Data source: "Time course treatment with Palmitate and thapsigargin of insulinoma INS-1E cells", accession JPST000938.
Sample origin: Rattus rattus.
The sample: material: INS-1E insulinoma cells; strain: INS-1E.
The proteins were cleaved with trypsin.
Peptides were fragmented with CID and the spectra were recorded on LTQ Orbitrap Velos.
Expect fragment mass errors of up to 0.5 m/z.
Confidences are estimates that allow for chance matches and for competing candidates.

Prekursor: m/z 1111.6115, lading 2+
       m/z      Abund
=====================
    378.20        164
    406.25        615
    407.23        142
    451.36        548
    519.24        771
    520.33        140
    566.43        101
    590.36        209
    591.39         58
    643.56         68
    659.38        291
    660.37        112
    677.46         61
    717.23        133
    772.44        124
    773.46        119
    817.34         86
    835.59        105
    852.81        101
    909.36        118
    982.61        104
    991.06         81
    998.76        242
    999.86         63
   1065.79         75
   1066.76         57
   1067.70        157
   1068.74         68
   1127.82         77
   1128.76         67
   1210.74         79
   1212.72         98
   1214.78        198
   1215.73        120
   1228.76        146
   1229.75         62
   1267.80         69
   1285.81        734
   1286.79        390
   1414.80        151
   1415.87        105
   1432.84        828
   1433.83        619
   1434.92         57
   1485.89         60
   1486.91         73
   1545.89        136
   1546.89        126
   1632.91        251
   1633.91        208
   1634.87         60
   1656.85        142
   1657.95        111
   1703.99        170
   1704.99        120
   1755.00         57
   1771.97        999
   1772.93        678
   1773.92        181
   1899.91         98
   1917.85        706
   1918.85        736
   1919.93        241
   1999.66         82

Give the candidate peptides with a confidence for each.
[Acetyl]-AEYLASIFGTEK[iTRAQ8plex]DK[iTRAQ8plex]
Certainty: secure, 99%
Not ruled out: nothing close

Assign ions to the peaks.
b13 1771.97
y7 1432.84
b4 519.24
y6 1285.81
b13 M+1 1772.93
y7 M+1 1433.83
b3 406.25
y1 451.36
y6 M+1 1286.79
b6-H2O 659.38
y9 1632.91
y3 998.76
b5 590.36
y9 M+1 1633.91
y10 1703.99
a3 378.20
y7-H2O 1414.80
y5 1228.76
b3 M+1 407.23
b12 1656.85
b4 M+1 520.33
y8 1545.89
y7^2+ 717.23
y8 M+1 1546.89
b7-H2O 772.44
y10 M+1 1704.99
y11^2+ 909.36
b6-H2O M+1 660.37
b12 M+1 1657.95
y2 566.43
y10^2+ 852.81
y9^2+ 817.34
y12^2+ 991.06
y5-H2O 1210.74
y4 1127.82
y6-H2O 1267.80
y4 M+1 1128.76
y3 M+1 999.86
y5 M+1 1229.75
b6 677.46
b5 M+1 591.39
b13-NH3 1755.00

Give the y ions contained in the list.
y1, y2, y3, y4, y5, y6, y7, y8, y9, y10, y11 and y12.

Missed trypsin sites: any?
1 missed, following K12.

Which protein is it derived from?
Splicing factor U2AF 26 kDa subunit (U2af1l4, Q7TP17, Rattus norvegicus), residues 2 to 15; the same sequence is also encoded elsewhere (other genes: 2).